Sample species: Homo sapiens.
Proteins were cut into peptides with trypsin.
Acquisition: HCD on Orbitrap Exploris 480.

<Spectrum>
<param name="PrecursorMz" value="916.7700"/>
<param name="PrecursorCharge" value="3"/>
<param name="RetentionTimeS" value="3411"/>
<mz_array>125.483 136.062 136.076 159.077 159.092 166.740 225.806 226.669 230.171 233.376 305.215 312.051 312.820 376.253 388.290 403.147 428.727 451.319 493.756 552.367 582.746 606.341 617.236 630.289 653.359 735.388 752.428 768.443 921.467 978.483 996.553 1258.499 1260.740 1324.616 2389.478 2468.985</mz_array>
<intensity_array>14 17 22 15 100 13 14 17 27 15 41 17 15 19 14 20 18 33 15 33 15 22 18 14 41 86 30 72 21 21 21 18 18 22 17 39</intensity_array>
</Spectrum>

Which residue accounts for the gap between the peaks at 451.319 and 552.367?
Between the peaks lies a gap of 101.048, matching threonine (T), for which the residue mass is 101.048.

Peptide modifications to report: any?
Reportable modification: yes; a TMTpro tag on the N-terminus and a TMTpro tag on K18.

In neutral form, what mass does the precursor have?
Neutral mass: 2747.288 Da; formula: (m/z − 1.00728) × 3.

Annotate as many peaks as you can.
451.319 → y1 +K(+304.21)
552.367 → y2 +T
768.443 → y4 +SE
996.553 → y6 +DL
376.253 → b1 +(+304.21)-A
606.341 → b3 +TE
735.388 → b4 +E
921.467 → b5 +W
978.483 → b6 +G
159.077 → int GT
403.147 → int GTED
159.092 → imm W
305.215 → intact tag

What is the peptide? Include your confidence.
(+304.21)-ATEEWGTEDWNEDLSETK(+304.21)
Confidence: 99%
Other possibilities: none found

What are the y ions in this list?
y1, y2, y4 and y6.

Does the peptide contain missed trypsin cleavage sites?
Count: 0.